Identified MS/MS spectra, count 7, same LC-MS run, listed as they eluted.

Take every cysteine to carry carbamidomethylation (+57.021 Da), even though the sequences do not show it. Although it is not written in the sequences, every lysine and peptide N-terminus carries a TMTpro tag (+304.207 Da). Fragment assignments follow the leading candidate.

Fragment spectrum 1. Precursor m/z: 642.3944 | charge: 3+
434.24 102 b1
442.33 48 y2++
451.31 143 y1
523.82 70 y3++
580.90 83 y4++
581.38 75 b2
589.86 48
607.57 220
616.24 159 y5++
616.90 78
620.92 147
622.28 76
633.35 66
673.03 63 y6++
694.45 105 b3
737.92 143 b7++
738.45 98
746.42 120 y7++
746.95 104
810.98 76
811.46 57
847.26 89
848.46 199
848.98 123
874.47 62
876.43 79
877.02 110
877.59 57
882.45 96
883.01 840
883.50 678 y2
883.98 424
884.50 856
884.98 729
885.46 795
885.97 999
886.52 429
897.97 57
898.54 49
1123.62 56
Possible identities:
- EFIANYKK	near certain, 99%

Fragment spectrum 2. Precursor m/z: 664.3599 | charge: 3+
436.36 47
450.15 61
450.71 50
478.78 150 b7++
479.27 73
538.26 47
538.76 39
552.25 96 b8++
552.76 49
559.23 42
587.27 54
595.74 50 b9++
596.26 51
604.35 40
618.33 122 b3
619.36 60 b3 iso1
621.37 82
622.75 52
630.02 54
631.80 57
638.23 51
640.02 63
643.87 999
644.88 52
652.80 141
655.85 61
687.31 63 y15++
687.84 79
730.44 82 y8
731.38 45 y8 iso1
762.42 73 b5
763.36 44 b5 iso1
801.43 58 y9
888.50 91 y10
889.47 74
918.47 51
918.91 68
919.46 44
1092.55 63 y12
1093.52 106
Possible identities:
- VVDGSHGFSASGLAGAVR	very likely, 90%

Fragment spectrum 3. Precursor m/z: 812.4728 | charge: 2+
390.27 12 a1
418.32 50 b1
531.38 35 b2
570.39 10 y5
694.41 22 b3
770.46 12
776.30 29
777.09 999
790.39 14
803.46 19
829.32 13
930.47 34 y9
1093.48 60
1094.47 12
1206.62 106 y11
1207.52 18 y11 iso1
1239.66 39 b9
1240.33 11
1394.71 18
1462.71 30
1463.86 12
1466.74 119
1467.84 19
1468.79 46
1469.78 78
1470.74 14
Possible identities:
- LLYTSATGQPIR	near certain, 99%

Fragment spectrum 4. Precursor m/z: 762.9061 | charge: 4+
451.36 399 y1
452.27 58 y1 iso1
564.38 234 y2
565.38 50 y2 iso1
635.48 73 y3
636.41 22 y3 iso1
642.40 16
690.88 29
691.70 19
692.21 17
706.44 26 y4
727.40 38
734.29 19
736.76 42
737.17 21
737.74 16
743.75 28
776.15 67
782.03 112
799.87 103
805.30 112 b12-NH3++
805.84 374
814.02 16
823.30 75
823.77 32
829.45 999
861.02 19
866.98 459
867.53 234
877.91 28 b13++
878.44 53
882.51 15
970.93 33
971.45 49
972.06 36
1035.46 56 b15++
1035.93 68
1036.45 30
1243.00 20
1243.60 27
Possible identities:
- TPVFINNNIHGNEWEGTDAALK	very likely, 90%

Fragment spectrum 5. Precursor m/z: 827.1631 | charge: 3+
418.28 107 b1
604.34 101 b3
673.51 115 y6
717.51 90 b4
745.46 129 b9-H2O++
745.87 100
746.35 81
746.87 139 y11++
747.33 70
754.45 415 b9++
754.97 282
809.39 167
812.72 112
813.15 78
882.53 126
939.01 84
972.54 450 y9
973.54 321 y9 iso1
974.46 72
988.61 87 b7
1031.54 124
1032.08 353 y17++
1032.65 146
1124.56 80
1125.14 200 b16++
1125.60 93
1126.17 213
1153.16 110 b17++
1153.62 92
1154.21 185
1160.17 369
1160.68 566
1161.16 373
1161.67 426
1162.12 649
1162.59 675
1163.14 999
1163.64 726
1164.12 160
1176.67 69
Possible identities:
- IGELTGLSKPTTSQLLGR	very likely, 90%

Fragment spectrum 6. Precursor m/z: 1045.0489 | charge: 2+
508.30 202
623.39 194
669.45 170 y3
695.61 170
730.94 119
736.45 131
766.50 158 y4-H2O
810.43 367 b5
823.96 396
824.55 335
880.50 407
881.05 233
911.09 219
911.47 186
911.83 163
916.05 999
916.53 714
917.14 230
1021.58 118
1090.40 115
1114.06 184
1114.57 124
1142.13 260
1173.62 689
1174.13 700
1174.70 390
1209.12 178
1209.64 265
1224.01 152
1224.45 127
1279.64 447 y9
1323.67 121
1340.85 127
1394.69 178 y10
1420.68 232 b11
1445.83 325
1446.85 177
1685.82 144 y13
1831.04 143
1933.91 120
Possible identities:
- VGYADGFGFSDAFK	very likely, 90%

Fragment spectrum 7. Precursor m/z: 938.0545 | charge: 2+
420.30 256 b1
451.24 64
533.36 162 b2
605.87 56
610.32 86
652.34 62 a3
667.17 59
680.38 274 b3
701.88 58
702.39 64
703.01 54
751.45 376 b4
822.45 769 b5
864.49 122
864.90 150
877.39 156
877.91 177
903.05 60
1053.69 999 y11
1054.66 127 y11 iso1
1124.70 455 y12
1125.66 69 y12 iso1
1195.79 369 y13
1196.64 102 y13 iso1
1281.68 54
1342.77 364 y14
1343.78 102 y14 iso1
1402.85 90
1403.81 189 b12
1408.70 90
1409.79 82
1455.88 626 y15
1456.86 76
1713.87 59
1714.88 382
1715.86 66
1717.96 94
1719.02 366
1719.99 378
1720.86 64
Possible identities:
- DLFAAPTAAGIAALIR	very likely, 90%

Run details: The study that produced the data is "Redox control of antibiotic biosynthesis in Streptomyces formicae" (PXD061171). Sample organism: Streptomyces formicae. Sample conditions: material: whole-cell biomass; medium: SFM agar; time: 5 days growth. Digested with trypsin. These are CID spectra acquired on Orbitrap Eclipse. MS2 resolution: low (0.5 m/z tolerance).